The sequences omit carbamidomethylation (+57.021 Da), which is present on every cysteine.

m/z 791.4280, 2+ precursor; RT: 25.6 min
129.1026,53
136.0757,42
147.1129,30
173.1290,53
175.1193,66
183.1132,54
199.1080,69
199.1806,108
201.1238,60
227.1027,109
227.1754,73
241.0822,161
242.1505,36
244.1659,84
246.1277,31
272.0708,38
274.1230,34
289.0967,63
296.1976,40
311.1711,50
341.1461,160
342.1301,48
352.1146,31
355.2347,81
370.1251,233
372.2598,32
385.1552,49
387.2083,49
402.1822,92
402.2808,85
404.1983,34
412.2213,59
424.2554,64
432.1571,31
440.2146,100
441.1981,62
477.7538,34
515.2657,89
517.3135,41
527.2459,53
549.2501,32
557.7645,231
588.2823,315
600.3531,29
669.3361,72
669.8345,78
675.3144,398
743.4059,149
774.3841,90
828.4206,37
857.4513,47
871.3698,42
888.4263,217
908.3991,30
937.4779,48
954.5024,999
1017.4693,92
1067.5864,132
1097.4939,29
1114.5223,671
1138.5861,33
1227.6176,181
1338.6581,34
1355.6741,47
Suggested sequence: LLQCLPNPEDVKR, 99%
PTMs: only the fixed ones
Molecular formula: C68H116N20O21S
Intensity explained: 41%
Measured neutral mass: 1580.841 Da
Ions assigned: 175.1193 (y1); 199.1806 (a2); 227.1754 (b2); 341.1461 (int. NPE); 342.1301 (int. PED); 355.2347 (b3); 402.1822 (int. LQC); 402.2808 (y3); 441.1981 (int. PEDV); 477.7538 (y8^2); 515.2657 (b4); 517.3135 (y4); 669.3361 (y11-18^2); 669.8345 (y11-17^2); 743.4059 (y6); 857.4513 (y7); 937.4779 (y8-17); 954.5024 (y8); 1067.5864 (y9); 1227.6176 (y10); 1338.6581 (y11-17); 1355.6741 (y11)

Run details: Source organism: Ursus arctos arctos. Conditions of this sample: material: blood plasma (EDTA); extract: 50K MWCO filter permeate. The sample was digested using trypsin. Instrument: Q Exactive HF (fragmentation by HCD).